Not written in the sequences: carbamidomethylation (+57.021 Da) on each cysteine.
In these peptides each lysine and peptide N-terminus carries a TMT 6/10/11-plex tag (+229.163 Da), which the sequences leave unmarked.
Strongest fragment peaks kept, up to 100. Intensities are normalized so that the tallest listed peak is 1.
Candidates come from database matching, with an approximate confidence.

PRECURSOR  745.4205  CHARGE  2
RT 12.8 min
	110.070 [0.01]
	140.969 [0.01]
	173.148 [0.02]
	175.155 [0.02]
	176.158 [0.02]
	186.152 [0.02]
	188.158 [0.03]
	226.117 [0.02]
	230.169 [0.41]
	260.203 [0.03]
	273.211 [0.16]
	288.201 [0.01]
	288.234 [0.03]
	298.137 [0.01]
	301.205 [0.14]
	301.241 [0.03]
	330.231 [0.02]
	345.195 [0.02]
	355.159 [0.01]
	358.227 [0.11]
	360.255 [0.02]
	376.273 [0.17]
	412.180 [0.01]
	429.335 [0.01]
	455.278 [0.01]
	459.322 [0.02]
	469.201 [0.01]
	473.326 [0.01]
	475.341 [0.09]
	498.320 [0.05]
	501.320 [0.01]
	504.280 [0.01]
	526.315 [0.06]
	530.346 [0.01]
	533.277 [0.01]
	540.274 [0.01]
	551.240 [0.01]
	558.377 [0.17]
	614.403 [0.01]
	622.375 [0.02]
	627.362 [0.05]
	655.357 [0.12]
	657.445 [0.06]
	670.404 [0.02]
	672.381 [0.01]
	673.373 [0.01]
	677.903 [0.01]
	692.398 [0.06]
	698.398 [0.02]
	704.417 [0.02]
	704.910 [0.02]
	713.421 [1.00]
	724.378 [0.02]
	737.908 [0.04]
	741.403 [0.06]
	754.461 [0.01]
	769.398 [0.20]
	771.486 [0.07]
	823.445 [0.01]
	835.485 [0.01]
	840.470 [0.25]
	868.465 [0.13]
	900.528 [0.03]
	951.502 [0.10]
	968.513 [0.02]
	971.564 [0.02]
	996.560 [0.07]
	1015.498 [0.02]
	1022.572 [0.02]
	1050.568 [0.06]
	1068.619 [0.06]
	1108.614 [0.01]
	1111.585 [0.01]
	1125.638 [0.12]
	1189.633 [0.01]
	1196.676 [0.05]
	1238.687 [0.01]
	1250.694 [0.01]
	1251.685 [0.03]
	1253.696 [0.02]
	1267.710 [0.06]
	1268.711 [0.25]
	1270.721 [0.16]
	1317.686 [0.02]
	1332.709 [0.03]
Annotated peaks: 713.421 -> precursor-CH4SO++ | 230.169 -> whole tag | 840.470 -> a7 | 769.398 -> b6 | 558.377 -> y3-CH4SO | 376.273 -> y1 | 273.211 -> a1 | 301.205 -> b1 | 868.465 -> b7 | 655.357 -> b5 | 1125.638 -> y9-CH4SO | 358.227 -> b2 | 951.502 -> b8-CH4SO | 475.341 -> y2 | 771.486 -> y5-CH4SO | 741.403 -> a6 | 1068.619 -> y8-CH4SO | 526.315 -> b4 | 657.445 -> y4-CH4SO | 1050.568 -> b9-CH4SO | 498.320 -> a4 | 627.362 -> a5 | 900.528 -> y6-CH4SO | 622.375 -> y3 | 704.417 -> y4-NH3 | 226.117 -> GPA internal | 1015.498 -> b8 | 971.564 -> y7-CH4SO | 330.231 -> a2 | 1189.633 -> y9 | 298.137 -> PAE internal | 455.278 -> b3 | 835.485 -> y5 | 412.180 -> PAEN internal | 355.159 -> GPAE internal
Proposed peptide: AGPAENVM[+15.9949]VK
How sure: 0.99
Other contenders: n/a
Molecular formula: C59[13C]8H114N14[15N]2O19S
Precursor error: -7.5 ppm
Explained intensity: 73%
Bond coverage: 9 of 9
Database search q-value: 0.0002
Measured neutral mass: 1488.826 Da
Stretches of unproven order: none

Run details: Protease used: trypsin. The spectra were recorded with HCD fragmentation.